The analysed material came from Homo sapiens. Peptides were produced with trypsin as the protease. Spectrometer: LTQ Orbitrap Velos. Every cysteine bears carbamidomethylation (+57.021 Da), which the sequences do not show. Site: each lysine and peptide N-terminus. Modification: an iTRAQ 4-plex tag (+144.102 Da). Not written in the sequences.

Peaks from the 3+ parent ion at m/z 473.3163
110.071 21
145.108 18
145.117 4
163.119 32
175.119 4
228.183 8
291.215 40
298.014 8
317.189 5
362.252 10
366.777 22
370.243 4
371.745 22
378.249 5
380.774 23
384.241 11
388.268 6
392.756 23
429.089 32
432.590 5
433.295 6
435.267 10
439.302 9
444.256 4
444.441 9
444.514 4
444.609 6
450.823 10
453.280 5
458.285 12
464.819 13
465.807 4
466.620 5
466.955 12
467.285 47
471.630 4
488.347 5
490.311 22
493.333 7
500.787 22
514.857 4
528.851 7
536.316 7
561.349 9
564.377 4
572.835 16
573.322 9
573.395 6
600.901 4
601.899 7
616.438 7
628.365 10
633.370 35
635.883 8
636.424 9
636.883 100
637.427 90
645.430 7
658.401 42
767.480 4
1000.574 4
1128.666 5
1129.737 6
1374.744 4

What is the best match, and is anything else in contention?
AKKPAGAAK
Probability: 99%

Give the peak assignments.
- y1, 291.215
- y2, 362.252
- b3 2+, 380.774
- y3, 433.295
- b5 2+, 464.819
- y7 2+, 465.807
- b2, 488.347
- y4, 490.311
- b6 2+, 493.333
- b7 2+, 528.851
- y5, 561.349
- b8 2+, 564.377
- y8 2+, 601.899
- y6, 658.401

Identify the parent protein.
Histone H1.4 (H1-4, P10412), residues 128 to 136.

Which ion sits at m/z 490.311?
That's y4 at m/z 490.311, in other words the last 4 residues (GAAK), charge 1+.

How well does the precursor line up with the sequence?
Error in ppm: +0.5 (calculated m/z 473.3161).